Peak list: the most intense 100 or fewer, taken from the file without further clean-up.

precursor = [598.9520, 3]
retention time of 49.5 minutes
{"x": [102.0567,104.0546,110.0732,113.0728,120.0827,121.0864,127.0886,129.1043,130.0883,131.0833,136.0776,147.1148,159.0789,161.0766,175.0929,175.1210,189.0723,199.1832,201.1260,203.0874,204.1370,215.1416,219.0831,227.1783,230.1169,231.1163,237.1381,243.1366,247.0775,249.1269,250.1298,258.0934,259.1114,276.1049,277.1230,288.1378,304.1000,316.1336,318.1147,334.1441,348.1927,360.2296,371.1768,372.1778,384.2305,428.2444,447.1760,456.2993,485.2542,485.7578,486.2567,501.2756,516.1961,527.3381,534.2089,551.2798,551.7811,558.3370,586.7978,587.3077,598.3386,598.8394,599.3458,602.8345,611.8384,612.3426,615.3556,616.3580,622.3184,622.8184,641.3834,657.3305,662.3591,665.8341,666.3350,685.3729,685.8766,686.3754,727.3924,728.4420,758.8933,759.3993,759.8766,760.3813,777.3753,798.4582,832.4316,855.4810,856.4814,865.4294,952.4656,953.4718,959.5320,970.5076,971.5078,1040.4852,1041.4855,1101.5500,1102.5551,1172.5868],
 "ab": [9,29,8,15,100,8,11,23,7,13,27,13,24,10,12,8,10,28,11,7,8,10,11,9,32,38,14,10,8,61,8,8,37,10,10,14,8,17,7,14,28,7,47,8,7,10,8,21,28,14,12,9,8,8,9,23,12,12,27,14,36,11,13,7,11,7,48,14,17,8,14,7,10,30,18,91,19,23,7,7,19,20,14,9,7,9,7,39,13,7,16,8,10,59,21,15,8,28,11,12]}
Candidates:
- EFGMSAAMN(deam)GISLHGGSK [secure, 99%]
Mass error: +14.8 ppm
Matched intensity: 60%
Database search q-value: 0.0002
Residues the ladder does not order: E1-F2, S12-L13, G15-S17
Annotation: 102.0567 (a1) | 104.0546 (M immonium) | 110.0732 (H immonium) | 120.0827 (F immonium) | 121.0864 (F immonium isotope) | 129.1043 (y1-H2O) | 130.0883 (y1-NH3) | 131.0833 (internal SA-CO) | 147.1148 (y1) | 159.0789 (internal SA) | 161.0766 (internal GM-CO) | 175.0929 (internal AM-CO) | 189.0723 (internal GM) | 201.1260 (internal IS) | 203.0874 (internal AM) | 219.0831 (internal MS) | 230.1169 (internal SAA) | 247.0775 (internal MN(deam)) | 249.1269 (a2) | 250.1298 (a2 isotope) | 258.0934 (internal GMS-H2O) | 259.1114 (b2-H2O) | 276.1049 (internal GMS) | 277.1230 (b2) | 304.1000 (internal MN(deam)G) | 316.1336 (b3-H2O) | 318.1147 (internal AMN(deam)) | 334.1441 (b3) | 348.1927 (y4) | 428.2444 (y9++) | 447.1760 (b4-H2O) | 485.2542 (y5) | 486.2567 (y5 isotope) | 534.2089 (b5-H2O) | 551.2798 (y11++) | 551.7811 (y11++ isotope) | 586.7978 (y12++) | 622.3184 (y13++) | 622.8184 (y13++ isotope) | 665.8341 (y14++) | 666.3350 (y14++ isotope) | 685.3729 (y7) | 686.3754 (y7 isotope) | 798.4582 (y8) | 855.4810 (y9) | 856.4814 (y9 isotope) | 970.5076 (y10) | 971.5078 (y10 isotope) | 1101.5500 (y11) | 1102.5551 (y11 isotope) | 1172.5868 (y12)

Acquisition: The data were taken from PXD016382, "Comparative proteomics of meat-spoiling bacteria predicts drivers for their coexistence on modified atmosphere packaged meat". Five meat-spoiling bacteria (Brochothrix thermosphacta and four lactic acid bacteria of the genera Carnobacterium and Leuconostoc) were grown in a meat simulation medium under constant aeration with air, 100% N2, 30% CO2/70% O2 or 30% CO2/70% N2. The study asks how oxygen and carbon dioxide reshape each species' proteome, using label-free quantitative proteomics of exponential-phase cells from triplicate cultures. Sample conditions: material: bacterial cells; medium: meat simulation medium; time: exponential growth phase. The digest was prepared with trypsin. The peptide ions were fragmented by HCD; the mass spectrometer was Q Exactive HF-X.